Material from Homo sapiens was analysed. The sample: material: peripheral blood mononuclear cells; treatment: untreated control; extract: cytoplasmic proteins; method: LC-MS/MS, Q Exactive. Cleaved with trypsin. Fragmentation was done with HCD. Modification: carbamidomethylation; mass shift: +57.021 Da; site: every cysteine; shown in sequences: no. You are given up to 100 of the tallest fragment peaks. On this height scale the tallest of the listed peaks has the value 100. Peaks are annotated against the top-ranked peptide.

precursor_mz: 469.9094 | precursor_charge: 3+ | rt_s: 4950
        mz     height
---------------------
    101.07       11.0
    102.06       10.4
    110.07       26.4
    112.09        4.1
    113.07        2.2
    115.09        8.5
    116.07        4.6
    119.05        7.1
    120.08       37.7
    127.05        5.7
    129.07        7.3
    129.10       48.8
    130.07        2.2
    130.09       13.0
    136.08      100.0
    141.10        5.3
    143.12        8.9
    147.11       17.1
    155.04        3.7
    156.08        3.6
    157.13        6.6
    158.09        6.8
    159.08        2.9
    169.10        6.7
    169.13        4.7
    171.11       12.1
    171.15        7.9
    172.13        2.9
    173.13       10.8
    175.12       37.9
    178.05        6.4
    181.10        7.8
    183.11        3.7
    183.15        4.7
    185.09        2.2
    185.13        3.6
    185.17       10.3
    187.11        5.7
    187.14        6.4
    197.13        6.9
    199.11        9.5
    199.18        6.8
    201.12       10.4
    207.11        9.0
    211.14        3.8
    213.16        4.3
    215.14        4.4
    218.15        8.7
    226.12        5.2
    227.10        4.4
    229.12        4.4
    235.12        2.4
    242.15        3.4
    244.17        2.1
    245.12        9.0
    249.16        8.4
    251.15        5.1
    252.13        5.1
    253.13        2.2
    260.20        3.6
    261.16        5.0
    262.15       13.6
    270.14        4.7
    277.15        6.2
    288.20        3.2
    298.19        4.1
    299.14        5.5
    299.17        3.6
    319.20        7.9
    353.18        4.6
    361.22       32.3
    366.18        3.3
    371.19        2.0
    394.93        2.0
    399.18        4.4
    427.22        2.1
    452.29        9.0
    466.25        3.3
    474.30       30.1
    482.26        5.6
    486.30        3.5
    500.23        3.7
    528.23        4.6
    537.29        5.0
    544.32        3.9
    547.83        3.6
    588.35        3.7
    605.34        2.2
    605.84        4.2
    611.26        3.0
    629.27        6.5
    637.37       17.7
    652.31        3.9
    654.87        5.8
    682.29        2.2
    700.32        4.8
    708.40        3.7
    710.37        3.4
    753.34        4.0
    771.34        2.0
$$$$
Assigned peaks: 175.12 y1+ +R, 262.15 y2+ +S, 361.22 y3+ +V, 474.30 y4+ +L, 637.37 y5+ +Y, 708.40 y6+ +A, 199.11 b2+ +TP, 270.14 b3+ +A, 371.19 b4+ +T, 500.23 b5+ +E, 629.27 b6+ +E, 700.32 b7+ +A, 771.34 b8+ +A, 158.09 y1-NH3+, 245.12 y2-NH3+, 181.10 b2-H2O+, 252.13 b3-H2O+, 353.18 b4-H2O+, 611.26 b6-H2O+, 682.29 b7-H2O+, 753.34 b8-H2O+, 171.11 a2+, 242.15 a3+, 399.18 int(PATE), 528.23 int(PATEE), 102.06 immonium E, 112.09 immonium R-NH3, 136.08 immonium Y
Peptide call: TPATEEAAYLVSR
Confidence: 0.99
Modifications: none
Formula: C61H98N16O22
Monoisotopic mass: 1406.7042 Da
Matched intensity: 42%
Cleavages seen: 11 of 12
Neutral mass: 1406.706 Da
Stretches of unproven order: T1-P2